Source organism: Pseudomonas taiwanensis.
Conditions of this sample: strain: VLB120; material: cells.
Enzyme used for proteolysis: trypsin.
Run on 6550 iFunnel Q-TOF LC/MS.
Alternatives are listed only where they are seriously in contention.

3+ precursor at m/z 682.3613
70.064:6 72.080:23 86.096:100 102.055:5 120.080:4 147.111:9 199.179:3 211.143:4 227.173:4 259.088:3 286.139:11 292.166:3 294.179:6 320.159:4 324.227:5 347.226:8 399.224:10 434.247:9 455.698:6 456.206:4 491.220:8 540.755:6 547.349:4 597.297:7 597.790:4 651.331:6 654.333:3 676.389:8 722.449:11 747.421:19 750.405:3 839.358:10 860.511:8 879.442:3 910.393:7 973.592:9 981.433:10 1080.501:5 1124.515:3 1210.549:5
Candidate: N(deam)GLLPIILSDEEVDELFK
P(correct): 0.95
PTMs: deamidation on N1 | Formula: C93H149N19O32 | Theoretical neutral mass: 2044.0616 Da | Precursor mass error: +0.2 ppm | Matched intensity: 59% | From protein: 3-isopropylmalate dehydratase small subunit (leuD, A0ABR6VD09) | Position in protein: 123-140 | Order not fixed by the main ion series: N1-L3, P5-I7, S9-E11, D14-L16
Fragment annotation:
mz,ion
147.111,y1
294.179,y2
651.331,y5
750.405,y6
879.442,y7
1210.549,y10
286.139,b3
399.224,b4
722.449,b7
199.179,int(LL-CO)
211.143,int(LP)
227.173,int(LL)
324.227,int(LLP)
70.064,immonium P
72.080,immonium V
86.096,immonium L/I
102.055,immonium E
120.080,immonium F